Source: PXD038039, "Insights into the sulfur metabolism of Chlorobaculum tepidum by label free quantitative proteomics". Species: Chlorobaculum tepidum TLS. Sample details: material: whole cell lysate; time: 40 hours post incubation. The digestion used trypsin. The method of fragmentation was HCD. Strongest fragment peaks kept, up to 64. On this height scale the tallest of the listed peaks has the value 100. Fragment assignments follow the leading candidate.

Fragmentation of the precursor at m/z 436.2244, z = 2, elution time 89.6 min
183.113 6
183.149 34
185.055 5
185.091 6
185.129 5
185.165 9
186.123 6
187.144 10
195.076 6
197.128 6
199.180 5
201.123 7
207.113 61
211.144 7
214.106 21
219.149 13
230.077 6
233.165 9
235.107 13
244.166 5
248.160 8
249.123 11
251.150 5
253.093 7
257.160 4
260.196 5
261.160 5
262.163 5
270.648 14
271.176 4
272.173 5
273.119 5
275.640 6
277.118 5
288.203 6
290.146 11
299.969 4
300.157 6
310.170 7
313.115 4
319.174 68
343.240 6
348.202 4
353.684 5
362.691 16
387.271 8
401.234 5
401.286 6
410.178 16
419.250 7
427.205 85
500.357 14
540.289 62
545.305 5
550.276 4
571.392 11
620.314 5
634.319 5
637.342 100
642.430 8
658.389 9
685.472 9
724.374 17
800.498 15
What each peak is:
290.146,y2 +DR
427.205,y3 +H
540.289,y4 +L
270.648,y4++
637.342,y5 +P
319.174,y5++
724.374,y6 +S
362.691,y6++
235.107,b2 +FS
273.119,y2-NH3
410.178,y3-NH3
620.314,y5-NH3
310.170,y5-H2O++
353.684,y6-H2O++
207.113,a2
183.149,int(PL-CO)
185.091,int(SP)
211.144,int(PL)
251.150,int(LH)
253.093,int(HD)
348.202,int(PLH)
Candidate peptides: {"FSPLHDR": "98%"}
Modified residues: none | Formula: C39H58N12O11 | Theoretical neutral mass: 870.4348 Da | Explained intensity: 64% | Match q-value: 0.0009 | Measured neutral mass: 870.434 Da | Residues the ladder does not order: D6-R7